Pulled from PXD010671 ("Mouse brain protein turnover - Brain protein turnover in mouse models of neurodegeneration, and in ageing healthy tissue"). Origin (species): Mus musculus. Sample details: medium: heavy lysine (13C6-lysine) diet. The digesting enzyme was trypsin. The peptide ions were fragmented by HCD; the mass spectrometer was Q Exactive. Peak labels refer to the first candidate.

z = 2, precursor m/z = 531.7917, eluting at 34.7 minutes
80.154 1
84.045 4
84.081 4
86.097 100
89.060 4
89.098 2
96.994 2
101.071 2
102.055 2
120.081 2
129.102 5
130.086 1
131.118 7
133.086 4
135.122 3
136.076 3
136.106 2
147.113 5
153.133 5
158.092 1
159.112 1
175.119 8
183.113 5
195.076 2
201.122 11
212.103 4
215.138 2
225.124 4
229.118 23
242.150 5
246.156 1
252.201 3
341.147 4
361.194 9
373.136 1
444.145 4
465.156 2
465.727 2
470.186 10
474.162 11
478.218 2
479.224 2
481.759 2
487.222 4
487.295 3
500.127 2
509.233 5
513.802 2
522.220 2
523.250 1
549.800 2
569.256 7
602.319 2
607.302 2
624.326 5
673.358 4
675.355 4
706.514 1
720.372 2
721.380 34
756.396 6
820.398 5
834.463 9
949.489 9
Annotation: 153.133 = y1 +K(+6), 252.201 = y2 +V, 624.326 = y5 +NEE, 721.380 = y6 +P, 361.194 = y6++, 834.463 = y7 +L, 949.489 = y8 +D, 229.118 = b2 +ID, 135.122 = y1-H2O, 136.106 = y1-NH3, 607.302 = y5-NH3, 201.122 = a2, 212.103 = internal PN, 341.147 = internal PNE, 373.136 = internal NEE, 470.186 = internal PNEE, 569.256 = internal PNEEV, 84.045 = imm. E-H2O, 86.097 = imm. L/I, 102.055 = imm. E
Best match: IDLPNEEVK(+6)
Match probability: 99%
Modified residues: a heavy SILAC label on K9
Molecular formula: C40[13C]6H77N11O17
Calculated monoisotopic mass: 1061.5700 Da
Precursor mass error: -1.1 ppm
Matched intensity: 64%
Cleavages seen: 6 of 8
Source protein: Synaptojanin-1 (Synj1, Q8CHC4)
Protein positions: 735-743
Order not fixed by the main ion series: N5-E7